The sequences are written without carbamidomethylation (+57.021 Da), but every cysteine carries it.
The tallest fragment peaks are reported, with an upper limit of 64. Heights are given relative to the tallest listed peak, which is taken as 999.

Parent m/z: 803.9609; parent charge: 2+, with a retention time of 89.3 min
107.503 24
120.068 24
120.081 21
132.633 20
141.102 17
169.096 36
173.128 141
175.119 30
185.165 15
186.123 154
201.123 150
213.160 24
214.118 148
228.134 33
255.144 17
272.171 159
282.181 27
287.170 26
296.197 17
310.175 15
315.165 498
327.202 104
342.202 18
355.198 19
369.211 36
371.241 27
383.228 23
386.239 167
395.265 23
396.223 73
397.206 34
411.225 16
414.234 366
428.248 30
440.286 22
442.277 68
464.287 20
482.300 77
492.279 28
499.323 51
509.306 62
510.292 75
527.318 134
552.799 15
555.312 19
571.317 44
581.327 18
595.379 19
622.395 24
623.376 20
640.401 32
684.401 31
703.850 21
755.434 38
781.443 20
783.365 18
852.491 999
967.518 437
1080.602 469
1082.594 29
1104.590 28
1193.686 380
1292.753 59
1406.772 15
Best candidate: SLNVLLDPALEAVPR - near certain
PTMs: none | Calculated monoisotopic mass: 1605.9090 Da | Precursor mass error: -1.1 ppm | Bond coverage: 12 of 14 | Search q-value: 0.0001 | Observed mass: 1605.907 Da
Peaks accounted for:
141.10	internal-PA-CO
169.10	internal-PA
173.13	a_2+
175.12	y_1+
185.17	internal-VL-CO
186.12	internal-NV-CO
201.12	b_2+
213.16	internal-VL
214.12	internal-NV
228.13	internal-LN
255.14	y_2-NH3+
272.17	y_2+
282.18	internal-PAL
287.17	a_3+
315.17	b_3+
327.20	internal-LNV
342.20	internal-LLD
371.24	y_3+
386.24	a_4+
396.22	b_4-H2O+
397.21	b_4-NH3+
411.23	internal-PALE
414.23	b_4+
440.29	internal-LNVL
442.28	y_4+
499.32	a_5+
509.31	b_5-H2O+
510.29	b_5-NH3+
527.32	b_5+
571.32	y_5+
581.33	internal-PALEAV
622.40	b_6-H2O+
623.38	b_6-NH3+
640.40	b_6+
684.40	y_6+
755.43	b_7+
967.52	y_9+
1080.60	y_10+
1193.69	y_11+
1292.75	y_12+

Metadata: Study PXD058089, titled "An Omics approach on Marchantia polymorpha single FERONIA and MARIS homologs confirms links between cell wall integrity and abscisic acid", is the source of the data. Sample species: Marchantia polymorpha. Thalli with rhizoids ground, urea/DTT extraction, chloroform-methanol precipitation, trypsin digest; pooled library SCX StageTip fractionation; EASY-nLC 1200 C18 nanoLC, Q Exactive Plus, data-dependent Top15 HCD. Recorded for this sample: run type: fraction series; material: thallus with rhizoids; pooled conditions: Tak-1, Tak-2, Mpfer-1, Mpmri-1; extract: strong cation exchange fractionation; fraction: SCX fraction 7. Enzyme: trypsin. MS/MS on Q Exactive Plus, fragmentation by HCD.